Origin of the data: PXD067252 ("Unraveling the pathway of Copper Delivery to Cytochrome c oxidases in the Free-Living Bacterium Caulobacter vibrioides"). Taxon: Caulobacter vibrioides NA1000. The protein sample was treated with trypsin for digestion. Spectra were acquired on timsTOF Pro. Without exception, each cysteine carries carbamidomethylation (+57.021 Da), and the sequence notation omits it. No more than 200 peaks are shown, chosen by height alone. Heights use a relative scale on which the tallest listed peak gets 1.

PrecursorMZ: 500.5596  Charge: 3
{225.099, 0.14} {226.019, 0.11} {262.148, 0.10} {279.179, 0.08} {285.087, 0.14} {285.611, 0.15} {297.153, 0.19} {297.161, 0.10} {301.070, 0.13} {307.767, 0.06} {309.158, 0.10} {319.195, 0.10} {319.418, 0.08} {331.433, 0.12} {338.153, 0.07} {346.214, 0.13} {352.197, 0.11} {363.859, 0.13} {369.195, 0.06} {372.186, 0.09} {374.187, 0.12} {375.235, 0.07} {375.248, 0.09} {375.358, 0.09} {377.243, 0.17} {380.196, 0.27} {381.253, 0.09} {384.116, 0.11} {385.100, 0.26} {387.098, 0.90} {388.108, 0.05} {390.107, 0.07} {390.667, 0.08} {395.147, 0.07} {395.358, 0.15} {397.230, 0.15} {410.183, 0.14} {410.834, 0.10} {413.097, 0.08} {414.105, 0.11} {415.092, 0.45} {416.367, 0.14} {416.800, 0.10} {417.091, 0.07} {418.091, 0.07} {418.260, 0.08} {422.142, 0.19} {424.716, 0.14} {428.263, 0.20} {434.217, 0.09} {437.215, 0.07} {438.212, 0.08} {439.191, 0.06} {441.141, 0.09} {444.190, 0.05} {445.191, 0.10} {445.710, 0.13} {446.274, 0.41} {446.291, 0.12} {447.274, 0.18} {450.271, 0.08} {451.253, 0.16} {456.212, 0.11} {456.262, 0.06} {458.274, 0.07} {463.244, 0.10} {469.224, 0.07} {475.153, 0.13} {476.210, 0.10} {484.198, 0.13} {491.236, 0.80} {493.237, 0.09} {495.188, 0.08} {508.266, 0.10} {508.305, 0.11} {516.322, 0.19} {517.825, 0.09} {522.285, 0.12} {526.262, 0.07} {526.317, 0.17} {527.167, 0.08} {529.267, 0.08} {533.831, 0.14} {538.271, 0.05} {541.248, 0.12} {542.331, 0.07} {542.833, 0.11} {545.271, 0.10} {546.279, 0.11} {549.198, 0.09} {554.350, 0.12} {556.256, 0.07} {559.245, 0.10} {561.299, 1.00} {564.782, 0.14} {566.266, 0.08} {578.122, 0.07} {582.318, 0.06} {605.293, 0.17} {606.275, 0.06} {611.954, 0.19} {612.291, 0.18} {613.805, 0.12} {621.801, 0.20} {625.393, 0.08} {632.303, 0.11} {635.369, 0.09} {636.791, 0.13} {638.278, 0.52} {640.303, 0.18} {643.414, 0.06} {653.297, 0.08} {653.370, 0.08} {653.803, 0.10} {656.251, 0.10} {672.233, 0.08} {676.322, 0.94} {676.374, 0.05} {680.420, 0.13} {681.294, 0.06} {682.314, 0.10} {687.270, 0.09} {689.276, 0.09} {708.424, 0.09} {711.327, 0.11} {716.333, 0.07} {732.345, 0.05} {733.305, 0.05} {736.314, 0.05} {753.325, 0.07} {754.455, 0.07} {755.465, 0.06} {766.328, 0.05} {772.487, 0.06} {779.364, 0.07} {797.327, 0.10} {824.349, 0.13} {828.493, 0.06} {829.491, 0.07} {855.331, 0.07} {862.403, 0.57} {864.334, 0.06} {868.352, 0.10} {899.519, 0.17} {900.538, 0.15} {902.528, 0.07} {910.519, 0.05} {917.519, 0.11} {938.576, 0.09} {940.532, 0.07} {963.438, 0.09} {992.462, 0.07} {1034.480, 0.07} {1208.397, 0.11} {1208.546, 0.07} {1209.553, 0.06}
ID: GHPGAAM[Oxidation]WDDAISR
Estimated probability: 90%
Modifications: oxidation on M7 | Chemical formula: C63H94N20O21S | Theoretical neutral mass: 1498.6623 Da | Error: -3.6 ppm | Bond coverage: 9 of 13 | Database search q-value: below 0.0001 | Protein's organism: Caulobacter vibrioides
Marked peaks: 561.299 y5, 676.322 y6, 491.236 b6, 862.403 y7, 638.278 b7, 446.274 y4, 428.263 y4-H2O, 297.153 int PGAA, 447.274 y4+i, 824.349 b8, 653.803 y12^2+i, 463.244 a6, 262.148 y2, 653.297 y12^2, 1208.546 y11, 375.235 y3, 1209.553 y11+i, 444.190 int PGAAM[Oxidation]